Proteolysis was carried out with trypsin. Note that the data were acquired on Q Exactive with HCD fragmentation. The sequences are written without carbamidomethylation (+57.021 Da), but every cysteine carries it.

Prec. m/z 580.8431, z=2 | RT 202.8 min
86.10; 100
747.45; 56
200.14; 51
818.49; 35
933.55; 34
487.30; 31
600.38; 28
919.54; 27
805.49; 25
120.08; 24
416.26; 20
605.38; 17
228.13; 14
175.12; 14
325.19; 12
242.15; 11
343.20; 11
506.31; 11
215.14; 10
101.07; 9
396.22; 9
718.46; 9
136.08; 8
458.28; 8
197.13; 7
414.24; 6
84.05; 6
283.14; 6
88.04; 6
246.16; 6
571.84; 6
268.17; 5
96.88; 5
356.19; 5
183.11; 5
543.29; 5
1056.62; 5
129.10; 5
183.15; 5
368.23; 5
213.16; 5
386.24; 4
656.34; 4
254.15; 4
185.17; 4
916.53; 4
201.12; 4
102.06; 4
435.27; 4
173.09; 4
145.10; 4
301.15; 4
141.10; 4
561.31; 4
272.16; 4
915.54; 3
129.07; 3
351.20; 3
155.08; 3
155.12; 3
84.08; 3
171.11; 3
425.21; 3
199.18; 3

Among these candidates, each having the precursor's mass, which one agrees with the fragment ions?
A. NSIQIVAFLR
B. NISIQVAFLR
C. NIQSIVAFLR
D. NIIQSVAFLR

C.

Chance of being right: 99%
Ions assigned:
175.12 → y(1)
435.27 → y(3)
506.31 → y(4)
605.38 → y(5)
718.46 → y(6)
805.49 → y(7)
933.55 → y(8)
228.13 → b(2)
356.19 → b(3)
915.54 → y(8)-H2O
916.53 → y(8)-NH3
458.28 → y(8)-H2O++
425.21 → b(4)-H2O
200.14 → a(2)
571.84 → precursor-H2O++
171.11 → internal VA
183.11 → internal SI-H2O
185.17 → internal IV-CO
201.12 → internal SI
213.16 → internal IV
242.15 → internal IQ
84.05 → Imm-Q-NH3
86.10 → Imm-L/I
101.07 → Imm-Q
120.08 → Imm-F